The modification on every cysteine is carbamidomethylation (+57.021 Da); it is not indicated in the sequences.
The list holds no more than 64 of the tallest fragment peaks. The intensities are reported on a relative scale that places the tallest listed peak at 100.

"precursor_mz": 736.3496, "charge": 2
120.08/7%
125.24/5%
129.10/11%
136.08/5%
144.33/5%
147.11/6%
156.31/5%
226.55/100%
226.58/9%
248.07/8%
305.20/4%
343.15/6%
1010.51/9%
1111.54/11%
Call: CSITGSIFMDNVK (prob. 90%)
Mods: only the fixed ones
Monoisotopic mass: 1470.6847 Da
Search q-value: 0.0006
From protein: glutaryl-CoA dehydrogenase (ETF) (FOMPIDRAFT_99347, S8F4J9)
Observed mass: 1470.685 Da
Labelled peaks: y1 (147.11); y9 (1010.51); y10 (1111.54); b2 (248.07); y1-H2O (129.10); b3-H2O (343.15); imm. F (120.08)

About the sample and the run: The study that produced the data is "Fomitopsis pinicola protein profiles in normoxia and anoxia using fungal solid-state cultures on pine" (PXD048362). Source species: Fomitopsis pinicola. Proteins were subjected to digestion with trypsin. Analysis was carried out on Orbitrap Exploris 480.